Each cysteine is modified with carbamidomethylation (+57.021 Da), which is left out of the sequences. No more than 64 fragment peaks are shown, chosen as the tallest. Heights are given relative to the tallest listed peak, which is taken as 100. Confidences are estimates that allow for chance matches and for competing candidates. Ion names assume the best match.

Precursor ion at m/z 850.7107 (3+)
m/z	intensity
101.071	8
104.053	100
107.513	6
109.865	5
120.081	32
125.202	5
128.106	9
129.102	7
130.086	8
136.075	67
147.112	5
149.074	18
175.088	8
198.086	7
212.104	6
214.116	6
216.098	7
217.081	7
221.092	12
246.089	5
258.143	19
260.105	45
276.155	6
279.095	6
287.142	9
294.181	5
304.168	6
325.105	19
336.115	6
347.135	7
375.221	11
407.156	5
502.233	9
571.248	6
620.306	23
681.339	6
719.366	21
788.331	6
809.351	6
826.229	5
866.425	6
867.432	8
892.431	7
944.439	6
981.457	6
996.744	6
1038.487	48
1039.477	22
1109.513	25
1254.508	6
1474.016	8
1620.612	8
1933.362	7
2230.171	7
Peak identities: 147.11 -> y1 +K; 276.16 -> y2 +E; 375.22 -> y3 +V; 620.31 -> y5 +NM; 719.37 -> y6 +V; 866.43 -> y7 +F; 981.46 -> y8 +D; 1038.49 -> y9 +G; 1109.51 -> y10 +A; 287.14 -> b2 +(+42.01)-IM; 502.23 -> b4 +QS; 129.10 -> y1-18; 130.09 -> y1-17; 258.14 -> y2-18; 571.25 -> b5-18; 128.11 -> a1; 198.09 -> int QS-18; 214.12 -> int VN; 216.10 -> int QS; 217.08 -> int SE; 221.09 -> int GY; 246.09 -> int NM; 260.11 -> int MQ; 279.10 -> int YD; 336.12 -> int GYD; 347.14 -> int MQS; 407.16 -> int GYDA; 101.07 -> imm(Q); 104.05 -> imm(M); 120.08 -> imm(F); 136.08 -> imm(Y)
Sequences that fit:
  (+42.01)-IMQSSSEVGYDAMAGDFVNMVEK - probable, 90%
Elemental formula: C108H168N26O39S3 | Theoretical neutral mass: 2549.1124 Da | Explained intensity: 74% | Cleavages seen: 11 of 22 | Precursor neutral mass: 2549.110 Da

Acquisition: The sample originates from Homo sapiens. Post-mortem brain tissue from a person with dementia was separated by ultracentrifugation into soluble and aggregated (amyloidal plaque) protein fractions to profile their proteomes and protein deamidation. Tryptic peptides of each preparation were fractionated by ERLIC and each fraction analysed by LC-MS/MS. Sample details: run type: fraction series; material: post-mortem brain tissue; clinical group: dementia; fraction: ERLIC fraction 13. Proteins were proteolysed with trypsin. Fragmented by HCD.